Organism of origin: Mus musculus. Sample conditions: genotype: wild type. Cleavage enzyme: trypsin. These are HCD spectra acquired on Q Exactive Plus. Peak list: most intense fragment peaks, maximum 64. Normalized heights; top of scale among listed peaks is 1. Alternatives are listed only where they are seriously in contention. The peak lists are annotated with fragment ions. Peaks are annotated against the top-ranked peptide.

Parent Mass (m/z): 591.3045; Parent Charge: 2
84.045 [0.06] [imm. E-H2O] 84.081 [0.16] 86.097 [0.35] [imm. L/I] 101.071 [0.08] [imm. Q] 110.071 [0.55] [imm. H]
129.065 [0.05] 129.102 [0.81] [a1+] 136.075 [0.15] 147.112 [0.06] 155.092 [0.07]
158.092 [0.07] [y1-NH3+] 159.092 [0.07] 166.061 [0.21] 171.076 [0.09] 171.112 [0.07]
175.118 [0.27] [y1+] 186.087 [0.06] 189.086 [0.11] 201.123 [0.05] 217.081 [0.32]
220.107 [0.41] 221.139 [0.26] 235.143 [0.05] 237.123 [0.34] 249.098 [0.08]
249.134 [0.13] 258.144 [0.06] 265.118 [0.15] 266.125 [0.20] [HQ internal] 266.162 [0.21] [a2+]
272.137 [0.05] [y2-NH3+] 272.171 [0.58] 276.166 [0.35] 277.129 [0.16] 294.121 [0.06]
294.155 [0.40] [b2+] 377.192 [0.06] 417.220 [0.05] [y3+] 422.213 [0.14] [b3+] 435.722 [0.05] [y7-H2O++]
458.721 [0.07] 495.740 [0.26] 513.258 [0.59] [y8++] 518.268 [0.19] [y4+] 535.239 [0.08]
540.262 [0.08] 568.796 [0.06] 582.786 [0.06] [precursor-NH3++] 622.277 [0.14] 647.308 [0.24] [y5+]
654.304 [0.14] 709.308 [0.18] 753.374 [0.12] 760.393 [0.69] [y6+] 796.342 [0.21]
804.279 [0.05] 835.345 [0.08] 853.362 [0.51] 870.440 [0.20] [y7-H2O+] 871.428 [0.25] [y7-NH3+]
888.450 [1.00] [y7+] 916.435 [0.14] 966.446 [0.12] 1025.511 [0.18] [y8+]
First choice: [+57.0215]-VHQLETQNR
Match probability: 80%
Next best: anything else (confidence 20%)